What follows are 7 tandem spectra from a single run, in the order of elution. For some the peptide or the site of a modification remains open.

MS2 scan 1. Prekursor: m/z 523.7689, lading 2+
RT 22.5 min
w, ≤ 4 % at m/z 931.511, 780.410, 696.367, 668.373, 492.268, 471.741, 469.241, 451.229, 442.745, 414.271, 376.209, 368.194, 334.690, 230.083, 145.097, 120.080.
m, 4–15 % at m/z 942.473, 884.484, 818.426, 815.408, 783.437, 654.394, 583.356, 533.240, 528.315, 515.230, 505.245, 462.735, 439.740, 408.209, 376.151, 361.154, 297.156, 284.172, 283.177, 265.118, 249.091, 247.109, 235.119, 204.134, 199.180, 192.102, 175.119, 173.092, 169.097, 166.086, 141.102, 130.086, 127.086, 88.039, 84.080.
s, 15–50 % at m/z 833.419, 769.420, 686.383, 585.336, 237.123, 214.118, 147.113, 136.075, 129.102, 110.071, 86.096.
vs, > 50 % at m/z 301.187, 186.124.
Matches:
#1 NVM[Oxidation]TGGGLPGK, probability 0.99
Modified residues: oxidation on M3
Elemental formula: C43H75N13O15S
Protein's organism: Prevotella intermedia
Observed mass: 1045.523 Da
Order taken from the database: N1-V2
Fragment ions: y3+ 301.187, a2+ 186.124, y9+ 833.419, y8+ 686.383, y1-H2O+ 129.102, imm(L/I) 86.096, b2+ 214.118, y9-CH4SO+ 769.420, y7+ 585.336, y1+ 147.113, y2+ 204.134, imm(K-NH3) 84.080, y6+ 528.315, y1-NH3+ 130.086, b3+ 361.154, y3-H2O+ 283.177, int(VM[Oxidation]) 247.109, y9-H2O++ 408.209, int(M[Oxidation]T) 249.091, y9-H2O+ 815.408, b3-CH4SO+ 297.156, y8-H2O+ 668.373, y8-H2O++ 334.690, y4+ 414.271
Apparently also in the isolation window: YTEASLVHK, 2+, precursor 524.27. Ions: b2+ 265.118, y2+ 284.172, y5+ 583.356, y6+ 654.394, y7+ 783.437, y8+ 884.484

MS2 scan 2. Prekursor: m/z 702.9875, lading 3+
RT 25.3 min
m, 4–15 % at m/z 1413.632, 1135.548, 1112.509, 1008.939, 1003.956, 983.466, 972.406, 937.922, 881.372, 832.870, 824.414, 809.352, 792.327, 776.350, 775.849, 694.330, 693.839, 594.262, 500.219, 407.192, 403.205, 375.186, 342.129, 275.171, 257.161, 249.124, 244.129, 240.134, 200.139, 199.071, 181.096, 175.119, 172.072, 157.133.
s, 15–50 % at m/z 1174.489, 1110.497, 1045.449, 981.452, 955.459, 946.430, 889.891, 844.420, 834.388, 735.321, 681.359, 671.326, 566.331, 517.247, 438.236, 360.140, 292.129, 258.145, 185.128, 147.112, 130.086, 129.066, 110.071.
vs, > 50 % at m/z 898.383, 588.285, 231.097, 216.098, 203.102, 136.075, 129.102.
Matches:
#1 TNLNNHDYYQYDKYQK, probability 0.99
Modified residues: none
Elemental formula: C94H131N25O31
Observed mass: 2105.941 Da
Order taken from the database: T1-N2, Y9-Q10
Fragment ions: imm(Y) 136.075, y1-H2O+ 129.102, b2+ 216.098, y6+ 844.420, y1+ 147.112, y3+ 438.236, y4+ 566.331, y13++ 889.891, y2-NH3+ 258.145, y1-NH3+ 130.086, y14++ 946.430, imm(H) 110.071, y5+ 681.359, y7-NH3+ 955.459, int(YQ) 292.129, b7+ 809.352, b6+ 694.330, y12++ 832.870, b8+ 972.406, y11++ isotope 776.350, b7-NH3+ 792.327, y8+ 1135.548, b2-NH3+ 199.071, y11++ 775.849, y10+ 1413.632, int(YDK) 407.192, y13-NH3++ 881.372, y2+ 275.171, int(DK) 244.129, y14-NH3++ 937.922, y2-H2O+ 257.161
Apparently also in the isolation window: TEEFYM[Oxidation]ANNNR, 2+, precursor 702.80. Ions: y1+ 175.119, b2+ 231.097, b3+ 360.140, y3+ 403.205, y4+ 517.247, y5+ 588.285, y6+ 735.321, y7+ 898.383, y8+ 1045.449, y9+ 1174.489

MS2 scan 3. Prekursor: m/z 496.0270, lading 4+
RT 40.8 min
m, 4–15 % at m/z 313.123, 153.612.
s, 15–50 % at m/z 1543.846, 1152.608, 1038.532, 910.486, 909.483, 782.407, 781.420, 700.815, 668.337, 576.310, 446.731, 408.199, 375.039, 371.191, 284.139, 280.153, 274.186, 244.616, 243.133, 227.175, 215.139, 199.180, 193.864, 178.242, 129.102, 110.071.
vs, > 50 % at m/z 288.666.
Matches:
#1 VGHNPVLLLEQLSYDRK, probability 0.90
Modified residues: none
Elemental formula: C89H145N25O26
Observed mass: 1980.079 Da
Order taken from the database: V1-N4, P5-L8, S13-K17
Fragment ions: y5+ 668.337, y6+ 781.420, b5-NH3++ 244.616, y8+ 1038.532, b4+ 408.199, y7+ isotope 910.486, y9++ 576.310, imm(H) 110.071, a2+ 129.102, y7+ 909.483, y7-NH3++ 446.731, int(LEQ) 371.191

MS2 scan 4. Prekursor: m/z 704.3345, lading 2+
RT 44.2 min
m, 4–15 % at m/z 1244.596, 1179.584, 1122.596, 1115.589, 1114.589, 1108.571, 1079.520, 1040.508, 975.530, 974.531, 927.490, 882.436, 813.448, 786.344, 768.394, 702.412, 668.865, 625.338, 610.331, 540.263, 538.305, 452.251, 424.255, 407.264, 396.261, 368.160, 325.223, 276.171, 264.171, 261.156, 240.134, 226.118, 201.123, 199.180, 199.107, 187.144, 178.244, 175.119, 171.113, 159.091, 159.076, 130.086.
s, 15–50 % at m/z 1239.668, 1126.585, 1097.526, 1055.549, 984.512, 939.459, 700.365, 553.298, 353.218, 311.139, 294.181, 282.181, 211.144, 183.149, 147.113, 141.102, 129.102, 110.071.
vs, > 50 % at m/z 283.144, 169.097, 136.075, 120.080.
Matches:
#1 YFGTGNETMLFK, probability 0.99
Modified residues: none
Elemental formula: C65H94N14O19S
Observed mass: 1406.654 Da
Order taken from the database: E7-T8
Fragment ions: imm(Y) 136.075, a2+ 283.144, imm(F) 120.080, y10+ 1097.526, y1-H2O+ 129.102, y1+ 147.113, y2+ 294.181, y8+ 939.459, b2+ 311.139, y1-NH3+ 130.086, y3+ 407.264, y6+ 768.394, y9+ 1040.508, y11+ 1244.596, y10-H2O++ 540.263, y10-H2O+ 1079.520, y4+ 538.305, y7+ 882.436, y2-H2O+ 276.171, int(GT) 159.076, b3+ 368.160

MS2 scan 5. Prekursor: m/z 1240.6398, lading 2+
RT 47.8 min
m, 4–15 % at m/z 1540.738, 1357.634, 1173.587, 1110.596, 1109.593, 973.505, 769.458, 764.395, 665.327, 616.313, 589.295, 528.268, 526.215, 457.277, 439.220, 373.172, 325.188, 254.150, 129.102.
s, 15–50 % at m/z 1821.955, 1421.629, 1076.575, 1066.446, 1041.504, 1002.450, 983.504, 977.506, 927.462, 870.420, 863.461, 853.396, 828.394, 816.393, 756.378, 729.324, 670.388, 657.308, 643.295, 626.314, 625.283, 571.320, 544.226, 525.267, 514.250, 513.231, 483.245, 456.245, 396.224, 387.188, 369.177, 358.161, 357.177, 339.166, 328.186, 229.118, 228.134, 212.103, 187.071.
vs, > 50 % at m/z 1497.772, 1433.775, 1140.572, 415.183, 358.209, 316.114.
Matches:
#1 GEEVVEINIPAGVAEGM[Oxidation]VVNVPNK, probability 0.99
Modified residues: oxidation on M17
Elemental formula: C107H178N28O37S
Protein's organism: Prevotella intermedia
Observed mass: 2479.265 Da
Order taken from the database: G1-E2, P10-V13, A14-E15, G16-M17, P22-K24
Fragment ions: y15+ 1497.772, y3+ 358.209, y15-CH4SO+ 1433.775, b3+ 316.114, b4+ 415.183, b2+ 187.071, b6+ 643.295, int(EV) 229.118, y5+ 571.320, b9+ 983.504, b5+ 514.250, b7+ 756.378, int(IN) 228.134, a4+ 387.188, y6+ 670.388, int(PAGVAE) 525.267, int(VEIN) 456.245, b6-H2O+ 625.283, int(EIN) 357.177, b8-NH3+ 853.396, int(EIN-H2O) 339.166, int(EEV) 358.161, int(NIPA) 396.224, int(PN) 212.103, int(EVV) 328.186, b8+ 870.420, y11+ 1173.587, y4+ 457.277, y11-CH4SO+ isotope 1110.596, y9+ 973.505, y1-H2O+ 129.102, y7+ 769.458, int(NIP) 325.188, y11-CH4SO+ 1109.593
Apparently also in the isolation window: GSDIGTIIGM[Oxidation]VGGAAVGSAM[Oxidation]DANEQK, 2+, precursor 1241.08. Ions: b4+ 373.172, y5+ 589.295, y10+ 1066.446, y15+ 1421.629

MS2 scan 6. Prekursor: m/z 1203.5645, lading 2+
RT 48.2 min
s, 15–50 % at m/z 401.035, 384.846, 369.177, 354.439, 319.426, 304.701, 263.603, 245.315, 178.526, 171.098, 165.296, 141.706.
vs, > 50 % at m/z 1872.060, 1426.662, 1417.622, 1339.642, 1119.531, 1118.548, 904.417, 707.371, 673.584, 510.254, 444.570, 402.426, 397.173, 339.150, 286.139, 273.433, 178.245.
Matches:
#1 [Gln->pyro-Glu]-QVDAGLRC[Carbamidomethyl]PSTYNKYC[Carbamidomethyl]TVYK, probability 0.60
Observed mass: 2405.114 Da
Fragment ions: y11+ 1426.662, b4+ 397.173, y10+ 1339.642, a4+ 369.177

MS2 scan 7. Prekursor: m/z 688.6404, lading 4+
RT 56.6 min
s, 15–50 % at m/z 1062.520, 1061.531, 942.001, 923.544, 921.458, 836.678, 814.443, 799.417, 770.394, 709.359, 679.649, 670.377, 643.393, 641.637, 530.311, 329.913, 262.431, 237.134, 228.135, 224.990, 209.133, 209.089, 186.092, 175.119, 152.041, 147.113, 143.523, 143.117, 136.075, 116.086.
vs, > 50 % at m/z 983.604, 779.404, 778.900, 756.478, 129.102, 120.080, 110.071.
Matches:
#1 GLEKLEEFDKPGVNVINIIIHVFK, probability 0.90
Modified residues: none
Elemental formula: C129H207N31O35
Observed mass: 2750.532 Da
Order taken from the database: G1-E6, F8-N14, V15-I16, H21-F23
Fragment ions: y1-H2O+ 129.102, b14++ isotope 779.404, b14++ 778.900, imm(F) 120.080, y6+ 756.478, y8+ 983.604, imm(H) 110.071, b7+ 799.417, y5+ 643.393, b17++ 942.001, y1+ 147.113, y4+ 530.311, b6+ 670.377, int(IN) 228.135, a2+ 143.117, b14-NH3++ 770.394, int(HV) 237.134

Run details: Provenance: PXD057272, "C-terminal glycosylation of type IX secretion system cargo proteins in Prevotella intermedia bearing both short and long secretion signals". The sample was taken from Prevotella intermedia ATCC 25611 = DSM 20706. Experimental condition: strain: ATCC 25611; medium: brain-heart infusion and tryptic soy broth with hemin, vitamin K and cysteine; time: 24 h growth. Protease used: trypsin. What were the spectra measured on? Orbitrap Fusion Lumos.